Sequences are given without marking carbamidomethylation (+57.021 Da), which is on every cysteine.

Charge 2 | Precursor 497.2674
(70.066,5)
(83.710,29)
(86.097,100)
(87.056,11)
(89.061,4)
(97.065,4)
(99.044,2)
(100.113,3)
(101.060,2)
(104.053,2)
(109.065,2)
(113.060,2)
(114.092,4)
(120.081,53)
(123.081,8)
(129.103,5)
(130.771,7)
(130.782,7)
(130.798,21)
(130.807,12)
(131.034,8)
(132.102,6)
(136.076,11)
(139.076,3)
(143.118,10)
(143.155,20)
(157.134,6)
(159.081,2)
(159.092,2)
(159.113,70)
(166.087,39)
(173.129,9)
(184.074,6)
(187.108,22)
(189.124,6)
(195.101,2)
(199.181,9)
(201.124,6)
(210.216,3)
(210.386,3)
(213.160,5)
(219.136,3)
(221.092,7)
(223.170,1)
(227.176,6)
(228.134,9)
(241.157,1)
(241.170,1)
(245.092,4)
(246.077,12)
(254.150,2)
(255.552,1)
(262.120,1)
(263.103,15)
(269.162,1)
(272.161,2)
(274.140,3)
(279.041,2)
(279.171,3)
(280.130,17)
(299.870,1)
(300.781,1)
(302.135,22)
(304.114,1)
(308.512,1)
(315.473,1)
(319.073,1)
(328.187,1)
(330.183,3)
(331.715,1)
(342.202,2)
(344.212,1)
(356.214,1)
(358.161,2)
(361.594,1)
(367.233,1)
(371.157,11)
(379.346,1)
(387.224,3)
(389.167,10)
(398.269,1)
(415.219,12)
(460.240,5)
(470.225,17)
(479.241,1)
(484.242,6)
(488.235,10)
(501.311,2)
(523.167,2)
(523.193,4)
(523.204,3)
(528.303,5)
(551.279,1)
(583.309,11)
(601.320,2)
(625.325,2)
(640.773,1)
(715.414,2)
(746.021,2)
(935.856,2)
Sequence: SVSDVLLNF
Match confidence: firm
Mods: none
Chemical formula: C45H72N10O15
Intensity explained: 59%
From protein: Centrosome-associated protein ALMS1 (ALMS1, Q8TCU4)
Protein positions: 2438-2446
Residues the ladder does not order: S1-V2
Ions assigned:
86.097 → imm. L/I
87.056 → imm. N
120.081 → imm. F
159.113 → a2
166.087 → y1
187.108 → b2
199.181 → LL-CO internal
213.160 → VL internal
227.176 → LL internal
228.134 → LN internal
262.120 → y2-H2O
263.103 → y2-NH3
274.140 → b3
280.130 → y2
302.135 → VSD internal
328.187 → DVL internal
371.157 → b4-H2O
389.167 → b4
415.219 → SDVL internal
460.240 → a5
470.225 → b5-H2O
488.235 → b5
583.309 → b6-H2O
601.320 → b6

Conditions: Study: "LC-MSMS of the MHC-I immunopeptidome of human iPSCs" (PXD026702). The sample originates from Homo sapiens. Data were acquired on peptides that had not been treated with a protease. Note that the instrument was Q Exactive HF.